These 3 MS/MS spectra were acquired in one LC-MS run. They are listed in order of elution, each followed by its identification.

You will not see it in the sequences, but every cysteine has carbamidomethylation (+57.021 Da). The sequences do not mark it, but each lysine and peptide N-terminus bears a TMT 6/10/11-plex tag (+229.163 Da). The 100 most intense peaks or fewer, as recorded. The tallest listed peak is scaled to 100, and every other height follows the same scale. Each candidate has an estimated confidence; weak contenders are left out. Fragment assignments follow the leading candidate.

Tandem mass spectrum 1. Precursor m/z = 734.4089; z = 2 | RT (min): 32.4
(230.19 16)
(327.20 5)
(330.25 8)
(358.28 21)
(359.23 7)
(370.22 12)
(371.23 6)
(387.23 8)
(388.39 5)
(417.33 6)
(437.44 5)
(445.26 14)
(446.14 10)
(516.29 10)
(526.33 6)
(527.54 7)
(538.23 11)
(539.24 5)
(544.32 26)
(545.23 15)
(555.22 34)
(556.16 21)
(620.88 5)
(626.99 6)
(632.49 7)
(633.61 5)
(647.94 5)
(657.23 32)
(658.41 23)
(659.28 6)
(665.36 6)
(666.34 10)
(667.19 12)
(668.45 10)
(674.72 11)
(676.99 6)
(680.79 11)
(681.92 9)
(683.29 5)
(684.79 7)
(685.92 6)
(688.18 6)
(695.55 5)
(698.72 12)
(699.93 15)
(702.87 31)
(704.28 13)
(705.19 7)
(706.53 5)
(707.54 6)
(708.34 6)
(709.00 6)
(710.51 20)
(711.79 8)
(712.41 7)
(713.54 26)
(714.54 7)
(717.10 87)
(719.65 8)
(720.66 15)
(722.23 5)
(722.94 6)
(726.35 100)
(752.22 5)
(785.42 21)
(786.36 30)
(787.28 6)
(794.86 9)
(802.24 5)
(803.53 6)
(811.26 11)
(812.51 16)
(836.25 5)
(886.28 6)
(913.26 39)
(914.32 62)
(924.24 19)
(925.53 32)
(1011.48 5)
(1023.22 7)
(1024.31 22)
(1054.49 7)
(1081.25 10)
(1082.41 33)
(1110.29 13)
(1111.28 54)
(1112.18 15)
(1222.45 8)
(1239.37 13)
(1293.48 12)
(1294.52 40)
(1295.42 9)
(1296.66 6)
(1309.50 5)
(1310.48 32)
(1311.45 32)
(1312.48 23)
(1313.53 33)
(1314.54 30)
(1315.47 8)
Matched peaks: 330.25 a1, 358.28 b1, 359.23 b1+i, 387.23 y3, 417.33 a2, 445.26 b2, 516.29 a3, 526.33 b3-18, 538.23 y5-17, 539.24 y5-17+i, 544.32 b3, 555.22 y5, 657.23 b4, 665.36 y6-18, 666.34 y6-17, 683.29 y6, 726.35 p-17(2+), 785.42 b5, 811.26 y7, 913.26 b6, 924.24 y8, 1110.29 y10, 1293.48 b10
Peptide candidates:
1. QSVIQQPAPDR (very strong)
Matched intensity: 28%
Backbone bonds with an ion: 8 of 10
Source protein: Zinc finger and SCAN domain-containing protein 18 (ZSCAN18, Q8TBC5)
Measured neutral mass: 1466.803 Da
Order taken from the database: P7-A8, P9-D10

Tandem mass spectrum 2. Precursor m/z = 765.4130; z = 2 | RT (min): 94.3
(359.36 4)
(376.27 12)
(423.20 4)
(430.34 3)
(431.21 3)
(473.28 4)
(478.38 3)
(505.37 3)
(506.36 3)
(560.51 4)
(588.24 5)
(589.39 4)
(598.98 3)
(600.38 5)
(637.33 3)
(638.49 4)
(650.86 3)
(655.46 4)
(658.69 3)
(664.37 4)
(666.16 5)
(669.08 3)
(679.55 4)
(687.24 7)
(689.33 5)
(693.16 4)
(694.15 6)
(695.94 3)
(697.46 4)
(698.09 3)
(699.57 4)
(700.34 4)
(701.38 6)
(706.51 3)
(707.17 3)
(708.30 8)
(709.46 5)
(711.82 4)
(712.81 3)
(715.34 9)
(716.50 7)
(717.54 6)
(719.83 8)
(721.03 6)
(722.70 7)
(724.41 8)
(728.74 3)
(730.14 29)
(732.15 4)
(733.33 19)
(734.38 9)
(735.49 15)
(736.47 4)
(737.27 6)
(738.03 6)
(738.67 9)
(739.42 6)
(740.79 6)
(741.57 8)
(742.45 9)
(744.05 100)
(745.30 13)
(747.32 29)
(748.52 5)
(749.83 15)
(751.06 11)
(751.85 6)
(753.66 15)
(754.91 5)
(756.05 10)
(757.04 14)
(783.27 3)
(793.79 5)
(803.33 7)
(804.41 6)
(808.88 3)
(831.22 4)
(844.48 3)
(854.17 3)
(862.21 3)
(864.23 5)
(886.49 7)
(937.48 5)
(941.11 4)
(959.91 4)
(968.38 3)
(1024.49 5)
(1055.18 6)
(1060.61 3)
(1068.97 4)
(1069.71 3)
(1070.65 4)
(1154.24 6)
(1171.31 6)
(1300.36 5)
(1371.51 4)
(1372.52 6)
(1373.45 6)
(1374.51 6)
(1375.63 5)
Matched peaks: 376.27 y1, 478.38 a2, 506.36 b2, 666.16 b3, 1024.49 y6
Peptide candidates:
1. EFCFQNVK (strong)
Matched intensity: 4%
Backbone bonds with an ion: 3 of 7
Source protein: Type II inositol 1,4,5-trisphosphate 5-phosphatase (INPP5B, P32019)
Measured neutral mass: 1528.811 Da
Order taken from the database: E1-F2, F4-V7

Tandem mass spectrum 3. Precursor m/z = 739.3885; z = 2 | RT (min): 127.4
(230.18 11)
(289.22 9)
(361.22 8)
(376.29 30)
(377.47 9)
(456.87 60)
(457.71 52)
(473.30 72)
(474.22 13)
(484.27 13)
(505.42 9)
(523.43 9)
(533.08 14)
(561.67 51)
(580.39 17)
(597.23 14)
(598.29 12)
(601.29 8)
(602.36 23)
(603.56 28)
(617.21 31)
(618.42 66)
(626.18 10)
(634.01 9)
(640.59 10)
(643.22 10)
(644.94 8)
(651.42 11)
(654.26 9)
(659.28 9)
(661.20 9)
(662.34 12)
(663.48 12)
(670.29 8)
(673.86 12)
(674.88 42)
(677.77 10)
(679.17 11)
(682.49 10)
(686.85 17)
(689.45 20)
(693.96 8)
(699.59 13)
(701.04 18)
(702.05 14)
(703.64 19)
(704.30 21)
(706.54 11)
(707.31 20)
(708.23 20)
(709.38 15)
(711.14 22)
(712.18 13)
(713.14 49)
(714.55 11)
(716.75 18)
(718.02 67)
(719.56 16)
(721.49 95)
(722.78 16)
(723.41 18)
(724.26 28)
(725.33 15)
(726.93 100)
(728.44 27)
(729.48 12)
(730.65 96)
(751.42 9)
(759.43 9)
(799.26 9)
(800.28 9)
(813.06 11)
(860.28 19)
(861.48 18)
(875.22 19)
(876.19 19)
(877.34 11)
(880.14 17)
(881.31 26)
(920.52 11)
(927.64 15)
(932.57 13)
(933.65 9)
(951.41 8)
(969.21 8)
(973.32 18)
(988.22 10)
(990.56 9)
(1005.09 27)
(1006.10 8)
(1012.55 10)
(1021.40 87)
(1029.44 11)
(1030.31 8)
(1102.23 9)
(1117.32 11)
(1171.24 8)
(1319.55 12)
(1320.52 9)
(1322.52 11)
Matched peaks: 289.22 y2, 361.22 b1, 505.42 y4, 603.56 b3, 618.42 y5, 689.45 y6, 730.65 p-18(2+)
Peptide candidates:
1. MLEWAISENR (strong)
Matched intensity: 12%
Backbone bonds with an ion: 6 of 9
Source protein: Neurobeachin-like protein 1 (NBEAL1, Q6ZS30)
Measured neutral mass: 1476.762 Da
Order taken from the database: L2-E3, S7-E8, N9-R10

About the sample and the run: Sample organism: Homo sapiens. Recorded for this sample: run type: fraction series; material: hiPSC-derived pancreatic endocrine cells and adult pancreatic islets (mixed in TMT pool); extract: basic pH reversed-phase peptide fraction. Digestion: trypsin. Fragmentation was carried out by CID, with Orbitrap Fusion as the instrument. Low-resolution MS/MS; allow 0.5 m/z on fragment masses.